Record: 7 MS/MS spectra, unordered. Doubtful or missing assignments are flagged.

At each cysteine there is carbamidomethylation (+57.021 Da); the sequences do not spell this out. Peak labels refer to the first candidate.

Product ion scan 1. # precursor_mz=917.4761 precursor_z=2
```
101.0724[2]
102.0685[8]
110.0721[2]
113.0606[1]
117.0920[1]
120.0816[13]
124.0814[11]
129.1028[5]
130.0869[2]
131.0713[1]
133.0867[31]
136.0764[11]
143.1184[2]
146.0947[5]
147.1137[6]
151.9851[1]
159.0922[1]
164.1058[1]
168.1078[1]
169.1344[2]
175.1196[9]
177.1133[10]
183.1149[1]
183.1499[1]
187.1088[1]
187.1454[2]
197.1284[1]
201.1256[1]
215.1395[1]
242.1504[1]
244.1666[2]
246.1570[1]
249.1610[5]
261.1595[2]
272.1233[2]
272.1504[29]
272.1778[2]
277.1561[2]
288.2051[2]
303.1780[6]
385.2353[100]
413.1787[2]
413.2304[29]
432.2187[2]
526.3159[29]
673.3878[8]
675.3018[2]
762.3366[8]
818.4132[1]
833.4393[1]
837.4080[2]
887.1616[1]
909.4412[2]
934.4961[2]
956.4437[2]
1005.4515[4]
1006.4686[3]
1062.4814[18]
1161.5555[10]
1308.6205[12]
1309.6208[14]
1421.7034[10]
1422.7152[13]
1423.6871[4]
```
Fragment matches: 120.0816 [imm(F)]; 175.1196 [y1]; 246.1570 [y2]; 303.1780 [y3]; 432.2187 [y4]; 675.3018 [y7]; 762.3366 [y8]; 1005.4515 [y11]; 1062.4814 [y12]; 1161.5555 [y13]; 1308.6205 [y14]; 1309.6208 [y14 isotope]; 1421.7034 [y15]; 1422.7152 [y15 isotope]
Best match: (+43.01)-AKGILFVGSGVSGGEEGAR [probable]
Molecular formula: C78H128N24O27; Share of listed intensity explained: 26%; Residues whose order the peaks leave open: A1-I4, S9-V11, G13-E15

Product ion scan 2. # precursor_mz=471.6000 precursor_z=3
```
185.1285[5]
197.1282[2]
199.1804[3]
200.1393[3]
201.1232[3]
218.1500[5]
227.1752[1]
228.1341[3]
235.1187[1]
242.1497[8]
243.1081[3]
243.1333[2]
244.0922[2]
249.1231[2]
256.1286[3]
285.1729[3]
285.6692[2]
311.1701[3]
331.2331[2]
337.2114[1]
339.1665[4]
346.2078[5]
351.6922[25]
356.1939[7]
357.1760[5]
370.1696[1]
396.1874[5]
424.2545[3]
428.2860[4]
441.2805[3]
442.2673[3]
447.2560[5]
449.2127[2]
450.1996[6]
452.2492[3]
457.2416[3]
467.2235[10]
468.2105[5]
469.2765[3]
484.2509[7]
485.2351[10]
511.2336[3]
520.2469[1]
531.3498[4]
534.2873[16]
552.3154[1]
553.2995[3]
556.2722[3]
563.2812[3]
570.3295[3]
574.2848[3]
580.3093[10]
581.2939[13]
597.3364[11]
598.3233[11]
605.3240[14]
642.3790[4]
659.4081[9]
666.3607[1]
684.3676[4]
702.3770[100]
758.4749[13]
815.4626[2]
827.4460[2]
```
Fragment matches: 185.1285 [int AL]; 199.1804 [int II-CO]; 200.1393 [y2-H2O]; 201.1232 [y2-NH3]; 218.1500 [y2]; 227.1752 [int II]; 242.1497 [b3]; 244.0922 [int QN(+0.98)]; 256.1286 [int PAS]; 346.2078 [y4]; 351.6922 [y8^2]; 357.1760 [int LQN(+0.98)]; 447.2560 [y5]; 457.2416 [a5]; 467.2235 [b5-H2O]; 468.2105 [b5-NH3]; 485.2351 [b5]; 534.2873 [y6]; 580.3093 [b6-H2O]; 581.2939 [b6-NH3]; 598.3233 [b6]; 605.3240 [y7]; 684.3676 [y8-H2O]; 702.3770 [y8]; 815.4626 [y9]
Best match: GALQN(+0.98)IIPASTGAAK [uncertain]; or GALQ(+0.98)NIIPASTGAAK [uncertain]

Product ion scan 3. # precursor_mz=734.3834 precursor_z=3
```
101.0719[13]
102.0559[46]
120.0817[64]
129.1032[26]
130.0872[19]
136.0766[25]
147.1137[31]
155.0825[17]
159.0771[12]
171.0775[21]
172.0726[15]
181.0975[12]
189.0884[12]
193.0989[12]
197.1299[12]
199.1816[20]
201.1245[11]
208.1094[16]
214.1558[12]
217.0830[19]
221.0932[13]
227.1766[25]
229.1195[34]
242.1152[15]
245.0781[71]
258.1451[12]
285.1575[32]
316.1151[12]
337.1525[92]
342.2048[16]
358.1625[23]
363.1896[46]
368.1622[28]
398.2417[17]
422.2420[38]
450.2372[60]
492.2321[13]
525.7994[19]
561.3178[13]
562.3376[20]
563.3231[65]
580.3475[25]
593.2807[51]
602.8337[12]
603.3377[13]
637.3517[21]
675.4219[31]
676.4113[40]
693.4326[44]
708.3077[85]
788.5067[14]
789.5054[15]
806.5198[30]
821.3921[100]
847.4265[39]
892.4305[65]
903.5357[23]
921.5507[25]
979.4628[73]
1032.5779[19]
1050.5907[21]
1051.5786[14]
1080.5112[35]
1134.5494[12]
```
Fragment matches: 101.0719 [a1]; 102.0559 [imm(E)]; 129.1032 [y1-H2O]; 130.0872 [y1-NH3]; 147.1137 [y1]; 159.0771 [int SA]; 171.0775 [int TS-H2O]; 189.0884 [int TS]; 199.1816 [int IL-CO]; 201.1245 [int LD-CO]; 208.1094 [b2-H2O]; 217.0830 [int DT]; 227.1766 [int IL]; 229.1195 [int LD]; 245.0781 [int DE]; 258.1451 [y2-H2O]; 316.1151 [int DEA]; 337.1525 [b3-NH3]; 342.2048 [int LLD]; 358.1625 [int LDE]; 363.1896 [y3]; 450.2372 [b4-NH3]; 492.2321 [y4]; 562.3376 [b5-H2O]; 563.3231 [b5-NH3]; 580.3475 [b5]; 593.2807 [y5]; 675.4219 [b6-H2O]; 676.4113 [b6-NH3]; 693.4326 [b6]; 708.3077 [y6]; 788.5067 [b7-H2O]; 806.5198 [b7]; 821.3921 [y7]; 892.4305 [y8]; 903.5357 [b8-H2O]; 921.5507 [b8]; 979.4628 [y9]; 1032.5779 [b9-H2O]; 1050.5907 [b9]; 1080.5112 [y10]
Best match: QPQILLLDEATSALDTESEK [secure]
Molecular formula: C94H157N23O37; Share of listed intensity explained: 75%; Residues whose order the peaks leave open: Q1-L5, S18-E19

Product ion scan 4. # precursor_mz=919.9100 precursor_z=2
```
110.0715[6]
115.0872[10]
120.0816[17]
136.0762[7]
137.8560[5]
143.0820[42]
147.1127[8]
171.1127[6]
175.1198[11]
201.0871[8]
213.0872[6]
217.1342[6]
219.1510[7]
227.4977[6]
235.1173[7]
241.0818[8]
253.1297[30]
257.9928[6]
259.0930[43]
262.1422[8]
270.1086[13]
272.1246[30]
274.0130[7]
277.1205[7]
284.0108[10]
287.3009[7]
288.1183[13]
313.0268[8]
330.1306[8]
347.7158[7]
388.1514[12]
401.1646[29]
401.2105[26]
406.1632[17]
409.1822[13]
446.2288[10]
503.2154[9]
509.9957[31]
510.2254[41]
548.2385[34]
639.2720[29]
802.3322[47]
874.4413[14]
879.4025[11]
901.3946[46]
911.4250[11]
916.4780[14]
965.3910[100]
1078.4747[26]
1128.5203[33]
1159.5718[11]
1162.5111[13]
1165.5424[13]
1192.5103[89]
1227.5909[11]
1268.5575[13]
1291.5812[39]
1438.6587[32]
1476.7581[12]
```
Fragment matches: 115.0872 [a2]; 120.0816 [imm(F)]; 136.0762 [imm(Y)]; 143.0820 [b2]; 147.1127 [y1]; 201.0871 [int AE]; 241.0818 [int EE-H2O]; 259.0930 [int EE]; 262.1422 [y2]; 272.1246 [b3]; 277.1205 [int EF]; 330.1306 [int AEE]; 388.1514 [int EEF-H2O]; 401.1646 [b4]; 406.1632 [int EEF]; 409.1822 [y3]; 446.2288 [y4-CH4SO]; 510.2254 [y4]; 548.2385 [b5]; 639.2720 [y5]; 802.3322 [y6]; 874.4413 [b8]; 901.3946 [y7-CH4SO]; 965.3910 [y7]; 1078.4747 [y8]; 1128.5203 [y9-CH4SO]; 1192.5103 [y9]; 1227.5909 [y10-CH4SO]; 1291.5812 [y10]; 1438.6587 [y11]
Best match: AAEEFVNIYYETM(+15.99)DK [secure]
Molecular formula: C82H119N17O29S; Share of listed intensity explained: 72%; Residues whose order the peaks leave open: none

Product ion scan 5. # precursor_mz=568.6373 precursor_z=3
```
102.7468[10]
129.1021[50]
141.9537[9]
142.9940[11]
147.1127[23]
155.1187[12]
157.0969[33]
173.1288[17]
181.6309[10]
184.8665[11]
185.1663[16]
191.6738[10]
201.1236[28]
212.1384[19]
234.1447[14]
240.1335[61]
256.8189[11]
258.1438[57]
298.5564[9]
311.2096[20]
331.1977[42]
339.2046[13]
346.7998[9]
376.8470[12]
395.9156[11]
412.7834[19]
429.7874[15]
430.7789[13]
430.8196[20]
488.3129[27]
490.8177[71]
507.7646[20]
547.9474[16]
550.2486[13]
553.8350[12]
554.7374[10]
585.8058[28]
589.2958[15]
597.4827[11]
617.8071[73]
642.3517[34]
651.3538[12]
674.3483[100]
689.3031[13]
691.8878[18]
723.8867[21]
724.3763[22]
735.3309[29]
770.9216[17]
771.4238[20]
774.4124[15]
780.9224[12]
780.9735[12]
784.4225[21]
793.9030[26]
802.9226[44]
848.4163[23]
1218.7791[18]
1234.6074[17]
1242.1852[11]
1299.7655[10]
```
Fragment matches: 129.1021 [a2]; 147.1127 [y1]; 157.0969 [b2]; 173.1288 [int TV-CO]; 201.1236 [int TV]; 234.1447 [y2]; 240.1335 [b3-H2O]; 258.1438 [b3]; 331.1977 [y3]; 339.2046 [b4-H2O]; 585.8058 [y11-CH4SO^2]; 589.2958 [y10^2]; 617.8071 [y11^2]; 642.3517 [y12-CH4SO^2]; 674.3483 [y12^2]; 691.8878 [y13-CH4SO^2]; 723.8867 [y13^2]; 735.3309 [y6]; 770.9216 [y15-CH4SO^2]; 771.4238 [y15-CH4SO^2 isotope]; 774.4124 [y14^2]; 784.4225 [y7-CH4SO]; 802.9226 [y15^2]; 848.4163 [y7]; 1234.6074 [y11]
Best match: VGTVIGSNKLEQM(+15.99)PSK [secure]
Molecular formula: C72H126N20O25S; Share of listed intensity explained: 59%; Residues whose order the peaks leave open: S7-K9, E11-M13

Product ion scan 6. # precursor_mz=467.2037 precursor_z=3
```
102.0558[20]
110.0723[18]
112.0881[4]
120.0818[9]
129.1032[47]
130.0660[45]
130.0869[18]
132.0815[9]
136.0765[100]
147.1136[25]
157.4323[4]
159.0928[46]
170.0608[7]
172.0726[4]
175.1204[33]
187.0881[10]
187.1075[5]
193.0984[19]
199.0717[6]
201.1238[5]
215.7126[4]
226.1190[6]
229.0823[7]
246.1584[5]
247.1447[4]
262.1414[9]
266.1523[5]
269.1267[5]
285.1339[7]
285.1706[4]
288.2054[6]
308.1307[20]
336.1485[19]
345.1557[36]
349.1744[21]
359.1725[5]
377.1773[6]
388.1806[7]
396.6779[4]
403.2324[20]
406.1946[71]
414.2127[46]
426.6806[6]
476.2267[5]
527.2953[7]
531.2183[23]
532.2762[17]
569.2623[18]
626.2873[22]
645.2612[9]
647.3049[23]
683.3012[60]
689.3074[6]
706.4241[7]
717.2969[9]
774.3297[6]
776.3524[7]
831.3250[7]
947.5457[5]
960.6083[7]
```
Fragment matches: 112.0881 [imm(R-NH3)]; 129.1032 [y1-H2O]; 130.0869 [y1-NH3]; 136.0765 [imm(Y)]; 147.1136 [y1]; 159.0928 [imm(W)]; 262.1414 [y2]; 285.1339 [y5^2]; 349.1744 [y3]; 359.1725 [b3]; 388.1806 [y4-H2O]; 406.1946 [y4]; 426.6806 [y8-NH3^2]; 531.2183 [b5]; 569.2623 [y5]; 626.2873 [y6]; 683.3012 [y7]; 689.3074 [a6]; 717.2969 [b6]; 774.3297 [b7]; 831.3250 [b8]
Best match: DSRDGWGGYGSDK [secure]
Molecular formula: C58H82N18O23; Share of listed intensity explained: 52%; Residues whose order the peaks leave open: D1-R3, D4-G5

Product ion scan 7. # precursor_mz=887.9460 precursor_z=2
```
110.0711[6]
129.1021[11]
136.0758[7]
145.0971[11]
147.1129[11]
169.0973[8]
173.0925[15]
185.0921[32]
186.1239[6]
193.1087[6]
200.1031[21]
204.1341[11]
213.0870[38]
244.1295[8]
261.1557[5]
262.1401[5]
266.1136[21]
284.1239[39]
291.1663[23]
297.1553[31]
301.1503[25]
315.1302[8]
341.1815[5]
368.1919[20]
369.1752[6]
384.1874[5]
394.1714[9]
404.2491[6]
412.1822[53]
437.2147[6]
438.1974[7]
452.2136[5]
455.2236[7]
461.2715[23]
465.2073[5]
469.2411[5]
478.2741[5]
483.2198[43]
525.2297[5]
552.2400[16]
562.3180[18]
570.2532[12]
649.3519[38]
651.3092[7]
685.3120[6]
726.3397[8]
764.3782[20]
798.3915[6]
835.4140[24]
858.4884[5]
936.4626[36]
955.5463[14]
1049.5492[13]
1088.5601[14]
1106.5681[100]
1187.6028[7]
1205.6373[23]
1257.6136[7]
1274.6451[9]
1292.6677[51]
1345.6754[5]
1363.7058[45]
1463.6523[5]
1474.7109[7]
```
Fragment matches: 129.1021 [y1-H2O]; 145.0971 [int TA-CO]; 147.1129 [y1]; 169.0973 [int PA]; 173.0925 [int TA]; 185.0921 [a2]; 186.1239 [y2-H2O]; 200.1031 [int AQ]; 204.1341 [y2]; 213.0870 [b2]; 244.1295 [int SVG]; 266.1136 [b3-H2O]; 284.1239 [b3]; 291.1663 [y3]; 297.1553 [int PAQ]; 368.1919 [int PAQA]; 384.1874 [a4]; 394.1714 [b4-H2O]; 404.2491 [y4]; 412.1822 [b4]; 455.2236 [a5]; 461.2715 [y5]; 465.2073 [b5-H2O]; 483.2198 [b5]; 552.2400 [b6-H2O]; 562.3180 [y6]; 570.2532 [b6]; 649.3519 [y7]; 651.3092 [b7-H2O]; 726.3397 [b8]; 764.3782 [y8]; 835.4140 [y9]; 936.4626 [y10]; 1049.5492 [y11]; 1088.5601 [y12-H2O]; 1106.5681 [y12]; 1205.6373 [y13]; 1292.6677 [y14]; 1363.7058 [y15]
Best match: DPAQASVGLTADSTGLSGK [secure]
Molecular formula: C73H123N21O30; Share of listed intensity explained: 83%; Residues whose order the peaks leave open: D1-P2

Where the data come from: Sample source (organism): Homo sapiens. The protease here was trypsin. Fragmentation was done with HCD.